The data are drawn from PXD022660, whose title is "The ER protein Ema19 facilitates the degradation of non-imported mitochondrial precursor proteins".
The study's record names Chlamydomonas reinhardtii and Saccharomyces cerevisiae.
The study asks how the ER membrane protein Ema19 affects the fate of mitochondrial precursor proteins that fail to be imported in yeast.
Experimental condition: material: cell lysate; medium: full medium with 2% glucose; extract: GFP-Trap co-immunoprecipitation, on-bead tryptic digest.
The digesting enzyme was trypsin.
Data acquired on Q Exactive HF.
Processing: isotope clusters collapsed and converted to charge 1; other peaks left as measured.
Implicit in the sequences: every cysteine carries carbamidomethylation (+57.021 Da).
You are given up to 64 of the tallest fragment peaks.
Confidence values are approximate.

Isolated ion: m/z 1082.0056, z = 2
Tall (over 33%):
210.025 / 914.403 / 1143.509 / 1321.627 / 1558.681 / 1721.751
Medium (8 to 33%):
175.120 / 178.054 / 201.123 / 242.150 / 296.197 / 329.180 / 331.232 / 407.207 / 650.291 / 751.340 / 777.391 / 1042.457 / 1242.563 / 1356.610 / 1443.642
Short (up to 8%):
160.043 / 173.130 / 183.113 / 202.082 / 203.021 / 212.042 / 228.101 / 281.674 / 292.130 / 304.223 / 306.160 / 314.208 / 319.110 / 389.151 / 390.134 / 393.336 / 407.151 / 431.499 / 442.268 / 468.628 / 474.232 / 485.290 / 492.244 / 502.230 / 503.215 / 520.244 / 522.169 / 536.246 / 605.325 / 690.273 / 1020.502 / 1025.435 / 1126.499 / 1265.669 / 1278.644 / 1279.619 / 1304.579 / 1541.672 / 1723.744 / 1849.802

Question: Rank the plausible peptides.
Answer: LSLQYDSNVTQYTNETMR
Confidence: 99%

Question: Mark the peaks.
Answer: 175.12 [y1], 306.16 [y2], 407.21 [y3], 536.25 [y4], 650.29 [y5], 751.34 [y6], 914.40 [y7], 1042.46 [y8], 1143.51 [y9], 1242.56 [y10], 1356.61 [y11], 1443.64 [y12], 1558.68 [y13], 1721.75 [y14], 1849.80 [y15], 201.12 [b2], 314.21 [b3], 442.27 [b4], 605.33 [b5], 1020.50 [b9], 1025.44 [y8-NH3], 1126.50 [y9-NH3], 1541.67 [y13-NH3], 183.11 [b2-H2O], 296.20 [b3-H2O], 173.13 [a2], 202.08 [internal-SN], 242.15 [internal-LQ], 292.13 [internal-QY], 329.18 [internal-SLQ], 492.24 [internal-SLQY], 520.24 [internal-LQYD]

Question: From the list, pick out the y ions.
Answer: y1, y2, y3, y4, y5, y6, y7, y8, y9, y10, y11, y12, y13, y14 and y15.

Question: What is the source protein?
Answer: Transaminated amino acid decarboxylase (ARO10, Q06408, Saccharomyces cerevisiae), residues 392 to 409.

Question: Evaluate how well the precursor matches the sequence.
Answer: Error +0.8 ppm vs. calculated m/z 1082.0048.